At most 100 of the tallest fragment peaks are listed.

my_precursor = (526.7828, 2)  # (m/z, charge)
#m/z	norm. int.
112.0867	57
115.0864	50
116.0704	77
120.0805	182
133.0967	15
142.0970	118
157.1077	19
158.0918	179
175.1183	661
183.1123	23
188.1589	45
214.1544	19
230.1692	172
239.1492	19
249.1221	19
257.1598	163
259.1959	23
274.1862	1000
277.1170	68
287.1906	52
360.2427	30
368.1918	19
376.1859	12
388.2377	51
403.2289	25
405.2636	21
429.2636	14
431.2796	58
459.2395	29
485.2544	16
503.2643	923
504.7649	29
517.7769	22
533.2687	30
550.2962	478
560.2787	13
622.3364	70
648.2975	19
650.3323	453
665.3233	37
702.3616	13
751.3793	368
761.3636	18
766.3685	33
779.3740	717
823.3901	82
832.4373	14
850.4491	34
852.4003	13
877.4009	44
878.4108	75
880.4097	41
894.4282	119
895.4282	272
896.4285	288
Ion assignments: 274.1862: y2, 503.2643: b3, 779.3740: b5, 175.1183: y1, 550.2962: y4, 650.3323: b4, 751.3793: a5, 120.0805: F immonium, 158.0918: y1-NH3, 230.1692: tag ion, 257.1598: y2-NH3, 622.3364: a4, 277.1170: int. FE, 112.0867: R-NH3 immonium, 287.1906: b1, 388.2377: b2, 665.3233: y5, 766.3685: y6, 533.2687: y4-NH3, 360.2427: a2, 403.2289: y3, 259.1959: a1, 517.7769: precursor-H2O²⁺, 157.1077: y1-H2O, 648.2975: y5-NH3, 249.1221: int. FE-CO, 761.3636: b5-H2O, 485.2544: b3-H2O, 376.1859: int. FEV
Proposed peptides:
1. [TMT6plex]-GTDFEVR: 0.99
Precursor error: +0.9 ppm | Bond coverage: 6 of 6 | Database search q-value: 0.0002 | Protein: AAA+ ATPase domain-containing protein (CHLRE_17g747247v5, A0A2K3CS49)

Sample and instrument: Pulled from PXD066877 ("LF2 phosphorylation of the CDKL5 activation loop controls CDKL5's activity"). The sample analysed here came from Chlamydomonas reinhardtii. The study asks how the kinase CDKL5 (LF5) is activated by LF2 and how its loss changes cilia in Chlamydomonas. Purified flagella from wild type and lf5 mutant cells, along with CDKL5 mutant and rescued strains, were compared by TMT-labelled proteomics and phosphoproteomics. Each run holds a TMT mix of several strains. Conditions of this sample: method: TMT 6-plex, Q Exactive Plus. The peptides result from digestion with trypsin. The fragments were produced by HCD.